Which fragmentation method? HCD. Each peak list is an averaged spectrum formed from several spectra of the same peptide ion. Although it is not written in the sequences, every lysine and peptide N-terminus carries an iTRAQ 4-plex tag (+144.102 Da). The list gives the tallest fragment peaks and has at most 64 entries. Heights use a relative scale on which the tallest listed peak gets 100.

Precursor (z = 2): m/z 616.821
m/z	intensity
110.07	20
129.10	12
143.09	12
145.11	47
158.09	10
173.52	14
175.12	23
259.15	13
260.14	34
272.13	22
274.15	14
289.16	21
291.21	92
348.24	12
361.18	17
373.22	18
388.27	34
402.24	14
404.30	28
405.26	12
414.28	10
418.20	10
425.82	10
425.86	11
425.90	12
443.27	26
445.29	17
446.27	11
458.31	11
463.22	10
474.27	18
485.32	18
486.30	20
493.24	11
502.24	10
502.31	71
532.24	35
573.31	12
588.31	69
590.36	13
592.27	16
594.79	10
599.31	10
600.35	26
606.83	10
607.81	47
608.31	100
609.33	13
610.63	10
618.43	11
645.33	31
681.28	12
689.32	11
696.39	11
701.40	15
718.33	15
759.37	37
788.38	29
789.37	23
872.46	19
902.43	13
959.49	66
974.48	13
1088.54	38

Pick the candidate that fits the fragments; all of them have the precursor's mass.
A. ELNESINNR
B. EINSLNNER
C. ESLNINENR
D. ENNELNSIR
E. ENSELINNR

The peptide is ESLNINENR (C).

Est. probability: 99%
Assignments: {"145.11": "intact tag", "158.09": "y1-NH3", "175.12": "y1", "272.13": "y2-NH3", "274.15": "b1", "289.16": "y2", "361.18": "b2", "418.20": "y3", "446.27": "a3", "474.27": "b3", "532.24": "y4", "588.31": "b4", "607.81": "precursor-H2O 2+", "608.31": "precursor-NH3 2+", "645.33": "y5", "701.40": "b5", "759.37": "y6", "872.46": "y7", "959.49": "y8"}